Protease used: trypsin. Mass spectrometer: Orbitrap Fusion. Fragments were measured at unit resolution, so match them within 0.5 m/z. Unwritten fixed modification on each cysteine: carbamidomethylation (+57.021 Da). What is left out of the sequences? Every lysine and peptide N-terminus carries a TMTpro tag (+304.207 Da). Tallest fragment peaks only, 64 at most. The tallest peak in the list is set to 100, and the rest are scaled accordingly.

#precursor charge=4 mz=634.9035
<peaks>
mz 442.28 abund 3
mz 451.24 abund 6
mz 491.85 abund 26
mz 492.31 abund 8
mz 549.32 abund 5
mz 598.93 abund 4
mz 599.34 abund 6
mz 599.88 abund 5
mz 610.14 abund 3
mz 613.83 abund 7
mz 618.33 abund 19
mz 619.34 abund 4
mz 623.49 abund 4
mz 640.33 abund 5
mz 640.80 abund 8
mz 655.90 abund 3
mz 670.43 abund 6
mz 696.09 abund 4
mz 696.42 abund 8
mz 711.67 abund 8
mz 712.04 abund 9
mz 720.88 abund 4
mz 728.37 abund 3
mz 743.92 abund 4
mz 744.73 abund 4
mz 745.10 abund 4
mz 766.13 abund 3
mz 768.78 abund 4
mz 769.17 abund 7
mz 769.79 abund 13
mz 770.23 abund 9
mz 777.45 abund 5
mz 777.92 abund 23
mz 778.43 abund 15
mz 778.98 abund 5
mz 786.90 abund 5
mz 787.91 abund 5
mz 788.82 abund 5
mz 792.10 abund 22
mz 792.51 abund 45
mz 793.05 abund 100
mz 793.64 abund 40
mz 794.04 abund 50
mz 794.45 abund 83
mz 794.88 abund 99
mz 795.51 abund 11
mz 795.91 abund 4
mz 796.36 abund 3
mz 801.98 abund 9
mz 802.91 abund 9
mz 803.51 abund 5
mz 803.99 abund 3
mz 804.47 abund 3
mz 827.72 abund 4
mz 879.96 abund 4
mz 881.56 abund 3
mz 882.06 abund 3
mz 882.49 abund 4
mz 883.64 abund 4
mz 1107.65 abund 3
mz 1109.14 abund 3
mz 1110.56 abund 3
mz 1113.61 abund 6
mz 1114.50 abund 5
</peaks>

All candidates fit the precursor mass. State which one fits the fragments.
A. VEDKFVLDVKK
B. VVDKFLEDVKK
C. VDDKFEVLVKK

Which one? B, VVDKFLEDVKK. For the b and y ions, the match counts are 11 for A, 17 for B and 8 for C.

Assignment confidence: confident, 99%
Annotated peaks: 451.24 y(1); 491.85 y(3)++; 618.33 b(3); 619.34 b(3) M+1; 640.80 y(8)+++; 670.43 y(6)++; 711.67 b(7)-H2O++; 743.92 y(7)++; 777.92 b(8)++; 883.64 y(2)